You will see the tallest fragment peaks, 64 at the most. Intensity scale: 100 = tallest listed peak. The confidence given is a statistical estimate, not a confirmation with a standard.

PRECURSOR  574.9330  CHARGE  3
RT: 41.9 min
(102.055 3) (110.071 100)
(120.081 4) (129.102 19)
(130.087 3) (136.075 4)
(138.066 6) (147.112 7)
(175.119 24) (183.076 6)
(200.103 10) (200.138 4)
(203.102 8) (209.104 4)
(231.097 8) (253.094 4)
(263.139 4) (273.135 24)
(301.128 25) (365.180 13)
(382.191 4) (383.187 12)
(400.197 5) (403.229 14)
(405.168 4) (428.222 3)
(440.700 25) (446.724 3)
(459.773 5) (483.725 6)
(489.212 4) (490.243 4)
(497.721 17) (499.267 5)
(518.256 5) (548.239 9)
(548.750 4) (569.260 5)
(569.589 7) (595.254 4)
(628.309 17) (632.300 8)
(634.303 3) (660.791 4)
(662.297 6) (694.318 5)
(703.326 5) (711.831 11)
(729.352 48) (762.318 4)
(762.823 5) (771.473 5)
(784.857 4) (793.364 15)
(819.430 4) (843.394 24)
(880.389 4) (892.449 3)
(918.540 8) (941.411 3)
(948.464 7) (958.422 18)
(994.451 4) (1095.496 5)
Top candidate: HYVVEHDNPNDIDR
Est. probability: 99%
Lower-ranked matches: none
Theoretical neutral mass: 1721.7758 Da; Explained intensity: 73%; Bond coverage: 12 of 13; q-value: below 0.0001; Observed mass: 1721.777 Da; Residues whose order the peaks leave open: I12-D13
Matched peaks: 102.055 immonium E, 110.071 immonium H, 136.075 immonium Y, 175.119 y1+, 253.094 int. HD, 263.139 int. YV, 273.135 a2+, 301.128 b2+, 365.180 y6++, 382.191 b3-H2O+, 383.187 b6++, 400.197 b3+, 403.229 y3+, 440.700 b7++, 489.212 b8-NH3++, 497.721 b8++, 499.267 b4+, 518.256 y4+, 548.239 y9++, 569.260 precursor-NH3+++, 569.589 precursor-NH3+++ isotope, 628.309 b5+, 632.300 y5+, 662.297 y11++, 703.326 y12-NH3++, 711.831 y12++, 729.352 y6+, 784.857 y13-NH3++, 793.364 y13++, 843.394 y7+, 880.389 b7+, 958.422 y8+

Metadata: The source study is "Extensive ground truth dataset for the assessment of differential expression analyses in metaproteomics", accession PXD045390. The sample was digested using trypsin. For these measurements the instrument was Orbitrap Exploris 480 and fragmentation was done by HCD.